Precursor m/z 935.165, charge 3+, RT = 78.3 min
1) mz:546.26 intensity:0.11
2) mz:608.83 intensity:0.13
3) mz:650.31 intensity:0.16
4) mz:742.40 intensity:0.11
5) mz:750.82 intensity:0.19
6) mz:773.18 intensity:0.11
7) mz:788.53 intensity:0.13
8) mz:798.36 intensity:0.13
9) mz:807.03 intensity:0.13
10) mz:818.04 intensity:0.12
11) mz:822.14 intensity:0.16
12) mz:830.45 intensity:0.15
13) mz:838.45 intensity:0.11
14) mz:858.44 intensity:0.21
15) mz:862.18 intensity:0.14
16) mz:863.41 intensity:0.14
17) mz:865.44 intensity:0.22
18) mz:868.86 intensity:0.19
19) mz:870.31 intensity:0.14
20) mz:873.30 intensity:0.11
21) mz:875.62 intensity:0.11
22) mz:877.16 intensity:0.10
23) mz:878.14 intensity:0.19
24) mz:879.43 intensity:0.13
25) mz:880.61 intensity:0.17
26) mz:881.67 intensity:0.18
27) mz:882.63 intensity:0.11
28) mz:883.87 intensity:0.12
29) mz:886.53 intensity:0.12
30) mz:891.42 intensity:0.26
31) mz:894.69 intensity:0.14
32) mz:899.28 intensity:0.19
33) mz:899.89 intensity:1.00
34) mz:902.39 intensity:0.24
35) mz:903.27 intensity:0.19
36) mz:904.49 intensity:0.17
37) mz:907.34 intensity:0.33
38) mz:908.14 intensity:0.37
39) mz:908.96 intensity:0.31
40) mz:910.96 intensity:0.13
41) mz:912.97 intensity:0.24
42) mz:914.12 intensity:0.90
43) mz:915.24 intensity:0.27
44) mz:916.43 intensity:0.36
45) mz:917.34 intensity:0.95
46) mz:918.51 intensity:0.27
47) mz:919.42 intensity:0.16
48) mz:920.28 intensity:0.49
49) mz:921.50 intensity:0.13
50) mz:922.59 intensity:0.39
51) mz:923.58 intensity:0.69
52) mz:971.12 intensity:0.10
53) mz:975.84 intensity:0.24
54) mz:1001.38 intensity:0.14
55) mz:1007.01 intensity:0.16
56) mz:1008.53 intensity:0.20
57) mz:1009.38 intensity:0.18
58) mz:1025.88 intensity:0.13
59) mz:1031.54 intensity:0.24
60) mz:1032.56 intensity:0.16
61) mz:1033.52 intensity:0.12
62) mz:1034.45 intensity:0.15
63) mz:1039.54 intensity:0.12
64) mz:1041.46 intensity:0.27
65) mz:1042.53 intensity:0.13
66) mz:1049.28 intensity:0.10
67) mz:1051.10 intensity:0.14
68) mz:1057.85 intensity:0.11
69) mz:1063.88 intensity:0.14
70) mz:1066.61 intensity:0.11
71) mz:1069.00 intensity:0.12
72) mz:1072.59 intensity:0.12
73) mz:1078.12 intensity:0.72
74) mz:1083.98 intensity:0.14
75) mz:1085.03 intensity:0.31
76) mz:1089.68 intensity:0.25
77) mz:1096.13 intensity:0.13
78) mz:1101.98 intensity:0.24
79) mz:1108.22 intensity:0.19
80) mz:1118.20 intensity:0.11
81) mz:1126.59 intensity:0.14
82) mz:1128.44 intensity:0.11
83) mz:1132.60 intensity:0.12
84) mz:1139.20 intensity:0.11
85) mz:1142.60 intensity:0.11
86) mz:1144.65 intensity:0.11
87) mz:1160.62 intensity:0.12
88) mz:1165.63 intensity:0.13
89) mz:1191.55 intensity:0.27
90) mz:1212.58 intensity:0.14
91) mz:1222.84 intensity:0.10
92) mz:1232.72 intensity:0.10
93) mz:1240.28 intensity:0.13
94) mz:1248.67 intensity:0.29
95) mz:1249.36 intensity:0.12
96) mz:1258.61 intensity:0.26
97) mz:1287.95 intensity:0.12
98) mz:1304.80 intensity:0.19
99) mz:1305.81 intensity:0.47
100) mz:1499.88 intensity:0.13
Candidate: GHLDNISNNLLIGAINIENGK(+57.02)ANSVR (prob. 70%)
Neutral mass: 2802.473 Da
Fragment matches: 920.28 (y(17)++), 916.43 (y(25)+++), 1248.67 (y(23)++), 1191.55 (b(11)), 1258.61 (y(11)), 1031.54 (y(9)), 902.39 (y(8)), 1008.53 (b(19)++), 650.31 (b(6)), 1032.56 (y(9) isotope), 830.45 (b(16)++), 1126.59 (y(10)-H2O), 807.03 (y(15)++), 546.26 (y(5)), 1144.65 (y(10))

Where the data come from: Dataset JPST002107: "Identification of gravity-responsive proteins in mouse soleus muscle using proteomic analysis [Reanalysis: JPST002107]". Sample origin: Mus musculus. Proteins were cut into peptides with trypsin. Mass spectrometer: LTQ Orbitrap Elite. Fragmentation method: CID. Fragments were measured at unit resolution, so match them within 0.5 m/z.